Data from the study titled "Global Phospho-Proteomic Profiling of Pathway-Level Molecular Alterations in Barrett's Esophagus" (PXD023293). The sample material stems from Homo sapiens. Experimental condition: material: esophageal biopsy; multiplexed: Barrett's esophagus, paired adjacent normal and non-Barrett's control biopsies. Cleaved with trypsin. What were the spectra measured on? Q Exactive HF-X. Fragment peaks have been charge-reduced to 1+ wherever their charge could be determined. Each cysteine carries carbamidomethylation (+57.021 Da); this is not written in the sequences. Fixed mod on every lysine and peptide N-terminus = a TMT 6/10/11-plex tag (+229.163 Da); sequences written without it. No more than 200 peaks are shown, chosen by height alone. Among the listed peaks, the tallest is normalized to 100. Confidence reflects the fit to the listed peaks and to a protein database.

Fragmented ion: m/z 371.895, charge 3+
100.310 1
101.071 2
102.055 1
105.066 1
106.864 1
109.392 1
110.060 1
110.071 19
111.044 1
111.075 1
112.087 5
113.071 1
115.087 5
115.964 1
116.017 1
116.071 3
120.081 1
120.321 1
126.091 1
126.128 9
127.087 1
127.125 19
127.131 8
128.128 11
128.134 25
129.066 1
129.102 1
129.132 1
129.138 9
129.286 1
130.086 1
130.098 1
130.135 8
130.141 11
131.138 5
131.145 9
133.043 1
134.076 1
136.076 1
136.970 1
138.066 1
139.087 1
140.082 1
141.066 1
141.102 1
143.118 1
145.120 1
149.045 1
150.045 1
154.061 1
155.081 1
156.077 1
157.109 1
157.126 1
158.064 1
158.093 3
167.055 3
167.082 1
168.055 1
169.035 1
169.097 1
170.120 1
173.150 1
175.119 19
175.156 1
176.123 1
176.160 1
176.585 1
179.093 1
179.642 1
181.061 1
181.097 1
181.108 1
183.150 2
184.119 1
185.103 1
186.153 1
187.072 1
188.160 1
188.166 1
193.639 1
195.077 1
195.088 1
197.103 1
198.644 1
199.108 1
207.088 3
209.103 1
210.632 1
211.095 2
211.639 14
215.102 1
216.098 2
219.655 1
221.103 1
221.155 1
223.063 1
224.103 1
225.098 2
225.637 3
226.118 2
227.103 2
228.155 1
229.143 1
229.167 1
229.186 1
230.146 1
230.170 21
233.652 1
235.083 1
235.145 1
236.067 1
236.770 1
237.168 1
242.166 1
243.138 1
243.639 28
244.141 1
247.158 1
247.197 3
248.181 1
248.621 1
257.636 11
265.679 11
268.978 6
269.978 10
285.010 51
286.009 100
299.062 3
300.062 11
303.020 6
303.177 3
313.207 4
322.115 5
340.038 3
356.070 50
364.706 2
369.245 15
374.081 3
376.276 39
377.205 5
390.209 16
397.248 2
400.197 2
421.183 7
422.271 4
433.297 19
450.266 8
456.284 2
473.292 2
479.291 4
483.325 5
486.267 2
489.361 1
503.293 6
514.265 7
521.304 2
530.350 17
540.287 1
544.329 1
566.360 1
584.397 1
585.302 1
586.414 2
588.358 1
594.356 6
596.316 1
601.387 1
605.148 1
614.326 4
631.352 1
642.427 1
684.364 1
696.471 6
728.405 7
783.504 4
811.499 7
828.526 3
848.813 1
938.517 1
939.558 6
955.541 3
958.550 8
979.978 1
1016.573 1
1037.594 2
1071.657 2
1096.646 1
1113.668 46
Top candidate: RPQLSQR - 99%
Modified residues: only the fixed ones; Formula: C44[13C]4H85N16[15N]O13; Theoretical neutral mass: 1112.6617 Da; Share of listed intensity explained: 36%; Cleavages seen: 6 of 6; Protein: Protein furry homolog-like (FRYL, O94915); Position in protein: 2350-2356; Organism: Homo sapiens; Observed mass: 1112.663 Da; Order taken from the database: none
Explained peaks: immonium Q (101.071) | immonium R-NH3 (112.087) | reporter (126.128) | reporter (127.125) | reporter (127.131) | reporter (128.128) | reporter (128.134) | reporter (129.132) | reporter (129.138) | reporter (130.135) | reporter (130.141) | reporter (131.138) | reporter (131.145) | y1-H2O (157.109) | y1-NH3 (158.093) | y1 (175.119) | y1 isotope (176.123) | b1 2+ (193.639) | tag ion (230.170) | b2-NH3 2+ (233.652) | b2 2+ (242.166) | y4-NH3 2+ (243.639) | y4-NH3 2+ isotope (244.141) | y2 (303.177) | y6 2+ (364.706) | y3 (390.209) | b5-H2O 2+ (397.248) | b2 (483.325) | y4-NH3 (486.267) | y4 (503.293) | b3-NH3 (594.356) | y5-NH3 (614.326) | y5 (631.352) | y6 (728.405) | a5 (783.504) | b5 (811.499) | b6 (939.558) | precursor (1113.668)